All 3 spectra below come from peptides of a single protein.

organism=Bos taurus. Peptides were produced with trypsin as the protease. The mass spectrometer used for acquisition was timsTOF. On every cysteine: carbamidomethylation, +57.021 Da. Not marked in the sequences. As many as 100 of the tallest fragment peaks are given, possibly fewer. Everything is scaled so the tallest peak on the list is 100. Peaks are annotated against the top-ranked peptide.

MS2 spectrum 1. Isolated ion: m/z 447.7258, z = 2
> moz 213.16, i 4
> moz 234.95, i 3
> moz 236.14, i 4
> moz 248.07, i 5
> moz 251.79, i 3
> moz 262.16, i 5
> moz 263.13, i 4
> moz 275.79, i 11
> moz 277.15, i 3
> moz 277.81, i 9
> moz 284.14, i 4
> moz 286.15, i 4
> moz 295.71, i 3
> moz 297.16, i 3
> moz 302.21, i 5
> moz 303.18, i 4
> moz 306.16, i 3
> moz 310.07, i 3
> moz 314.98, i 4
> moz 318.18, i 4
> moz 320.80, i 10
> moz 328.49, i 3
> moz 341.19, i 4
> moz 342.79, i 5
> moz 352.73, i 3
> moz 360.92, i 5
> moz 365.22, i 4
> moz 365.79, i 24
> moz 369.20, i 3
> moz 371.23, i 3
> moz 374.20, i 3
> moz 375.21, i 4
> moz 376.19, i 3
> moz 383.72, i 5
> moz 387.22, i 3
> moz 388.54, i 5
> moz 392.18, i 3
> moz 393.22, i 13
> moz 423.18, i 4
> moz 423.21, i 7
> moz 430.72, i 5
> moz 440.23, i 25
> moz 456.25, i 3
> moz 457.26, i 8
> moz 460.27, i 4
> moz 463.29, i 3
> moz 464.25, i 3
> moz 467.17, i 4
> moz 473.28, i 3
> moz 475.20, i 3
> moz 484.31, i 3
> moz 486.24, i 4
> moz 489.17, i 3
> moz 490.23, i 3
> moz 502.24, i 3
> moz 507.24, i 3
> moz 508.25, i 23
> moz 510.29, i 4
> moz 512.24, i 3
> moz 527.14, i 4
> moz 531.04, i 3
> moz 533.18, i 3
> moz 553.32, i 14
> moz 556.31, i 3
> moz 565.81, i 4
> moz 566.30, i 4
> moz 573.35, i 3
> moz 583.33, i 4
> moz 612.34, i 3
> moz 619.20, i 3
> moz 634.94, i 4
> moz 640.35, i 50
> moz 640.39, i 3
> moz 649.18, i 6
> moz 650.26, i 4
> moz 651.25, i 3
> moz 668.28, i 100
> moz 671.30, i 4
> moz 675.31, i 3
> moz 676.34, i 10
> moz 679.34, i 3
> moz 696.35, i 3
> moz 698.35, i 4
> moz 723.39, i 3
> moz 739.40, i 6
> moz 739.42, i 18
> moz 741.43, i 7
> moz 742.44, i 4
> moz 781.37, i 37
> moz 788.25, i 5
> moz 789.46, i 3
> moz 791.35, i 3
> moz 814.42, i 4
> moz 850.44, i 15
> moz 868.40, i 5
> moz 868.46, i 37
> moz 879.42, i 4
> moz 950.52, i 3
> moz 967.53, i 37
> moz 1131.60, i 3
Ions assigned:
| m/z | ion |
|---|---|
| 369.20 | b(3)-18 |
| 376.19 | y(3)-17 |
| 393.22 | y(3) |
| 490.23 | y(4)-18 |
| 502.24 | b(4) |
| 508.25 | y(4) |
| 650.26 | y(5)-18 |
| 651.25 | y(5)-17 |
| 668.28 | y(5) |
| 781.37 | y(6) |
Candidate peptides:
  LLCDAFR - 0.99

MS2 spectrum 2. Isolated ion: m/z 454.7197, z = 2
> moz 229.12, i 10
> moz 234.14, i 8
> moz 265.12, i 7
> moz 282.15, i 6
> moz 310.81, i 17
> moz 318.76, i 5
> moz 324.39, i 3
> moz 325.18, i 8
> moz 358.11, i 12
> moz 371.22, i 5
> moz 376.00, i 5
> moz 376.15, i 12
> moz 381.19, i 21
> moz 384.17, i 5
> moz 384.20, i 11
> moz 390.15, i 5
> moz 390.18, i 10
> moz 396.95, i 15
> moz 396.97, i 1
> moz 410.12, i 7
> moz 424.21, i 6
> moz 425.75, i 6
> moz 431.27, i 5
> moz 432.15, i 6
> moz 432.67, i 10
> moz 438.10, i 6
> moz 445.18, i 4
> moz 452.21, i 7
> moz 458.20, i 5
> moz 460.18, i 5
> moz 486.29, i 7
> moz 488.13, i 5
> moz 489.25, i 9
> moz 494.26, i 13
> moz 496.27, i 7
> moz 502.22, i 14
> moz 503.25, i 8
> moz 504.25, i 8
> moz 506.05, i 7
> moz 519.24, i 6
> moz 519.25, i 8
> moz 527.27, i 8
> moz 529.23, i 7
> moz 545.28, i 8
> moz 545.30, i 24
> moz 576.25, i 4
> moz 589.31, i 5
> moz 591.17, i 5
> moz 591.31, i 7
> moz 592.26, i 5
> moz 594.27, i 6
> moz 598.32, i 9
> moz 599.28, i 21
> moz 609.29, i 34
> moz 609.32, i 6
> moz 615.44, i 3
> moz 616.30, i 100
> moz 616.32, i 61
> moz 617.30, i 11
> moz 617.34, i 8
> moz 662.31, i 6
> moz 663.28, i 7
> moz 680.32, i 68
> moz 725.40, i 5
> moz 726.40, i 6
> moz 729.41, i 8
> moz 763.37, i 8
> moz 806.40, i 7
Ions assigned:
| m/z | ion |
|---|---|
| 229.12 | b(2) |
| 234.14 | y(2) |
| 282.15 | b(3)-18 |
| 376.15 | int DLM[+15.9949] |
| 381.19 | y(3) |
| 494.26 | y(4) |
| 592.26 | y(5)-17 |
| 609.29 | y(5) |
| 616.32 | y(6)-64 |
| 662.31 | y(6)-18 |
| 680.32 | y(6) |
| 729.41 | y(7)-64 |
Candidate peptides:
  DLADLM[+15.9949]SK - 0.99

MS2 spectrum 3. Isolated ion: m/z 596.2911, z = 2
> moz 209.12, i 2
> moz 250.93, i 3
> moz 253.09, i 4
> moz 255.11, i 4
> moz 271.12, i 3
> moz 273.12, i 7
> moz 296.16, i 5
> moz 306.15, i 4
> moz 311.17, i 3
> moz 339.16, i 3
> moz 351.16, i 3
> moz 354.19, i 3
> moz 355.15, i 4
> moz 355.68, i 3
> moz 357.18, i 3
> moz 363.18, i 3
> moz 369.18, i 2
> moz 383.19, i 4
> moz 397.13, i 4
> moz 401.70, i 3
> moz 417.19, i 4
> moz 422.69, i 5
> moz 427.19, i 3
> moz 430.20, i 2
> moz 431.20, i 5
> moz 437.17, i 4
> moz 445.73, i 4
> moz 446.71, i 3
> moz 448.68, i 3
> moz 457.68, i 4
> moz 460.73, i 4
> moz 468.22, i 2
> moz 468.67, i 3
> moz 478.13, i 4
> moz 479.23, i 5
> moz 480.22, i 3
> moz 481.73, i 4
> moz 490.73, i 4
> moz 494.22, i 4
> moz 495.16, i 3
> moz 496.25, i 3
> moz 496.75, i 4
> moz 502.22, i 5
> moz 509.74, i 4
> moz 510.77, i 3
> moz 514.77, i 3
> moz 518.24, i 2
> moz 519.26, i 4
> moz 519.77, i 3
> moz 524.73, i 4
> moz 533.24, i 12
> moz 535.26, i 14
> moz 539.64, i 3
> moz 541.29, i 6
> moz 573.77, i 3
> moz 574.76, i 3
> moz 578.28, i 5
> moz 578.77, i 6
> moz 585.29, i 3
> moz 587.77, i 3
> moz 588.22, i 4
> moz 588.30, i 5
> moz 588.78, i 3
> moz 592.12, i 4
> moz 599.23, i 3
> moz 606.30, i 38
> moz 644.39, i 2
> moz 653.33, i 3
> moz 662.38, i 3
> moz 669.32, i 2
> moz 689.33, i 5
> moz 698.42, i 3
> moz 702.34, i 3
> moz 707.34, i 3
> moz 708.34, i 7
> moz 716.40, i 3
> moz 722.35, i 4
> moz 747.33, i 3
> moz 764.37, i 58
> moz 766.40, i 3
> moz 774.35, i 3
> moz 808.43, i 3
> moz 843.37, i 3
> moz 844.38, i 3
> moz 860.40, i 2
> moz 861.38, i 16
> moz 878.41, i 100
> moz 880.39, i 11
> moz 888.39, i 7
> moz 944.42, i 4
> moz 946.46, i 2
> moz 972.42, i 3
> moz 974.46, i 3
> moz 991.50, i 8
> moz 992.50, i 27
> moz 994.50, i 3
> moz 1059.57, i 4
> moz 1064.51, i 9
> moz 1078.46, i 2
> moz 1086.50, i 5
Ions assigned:
| m/z | ion |
|---|---|
| 273.12 | int NGT |
| 296.16 | b(3)-18 |
| 496.25 | y(9)(2+) |
| 518.24 | y(4)-17 |
| 535.26 | y(4) |
| 587.77 | precursor-17(2+) |
| 606.30 | y(5) |
| 689.33 | y(6)-18 |
| 707.34 | y(6) |
| 747.33 | y(7)-17 |
| 764.37 | y(7) |
| 861.38 | y(8)-17 |
| 878.41 | y(8) |
| 974.46 | y(9)-17 |
Candidate peptides:
  AEINGTAQTMR - 0.99

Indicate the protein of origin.
NLR family pyrin domain containing 14 (NLRP14, A0A3Q1LRH3).

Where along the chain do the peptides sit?
DLADLMSK (58-65), AEINGTAQTMR (94-104), LLCDAFR (922-928).

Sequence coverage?
26 of 1096 residues (2%).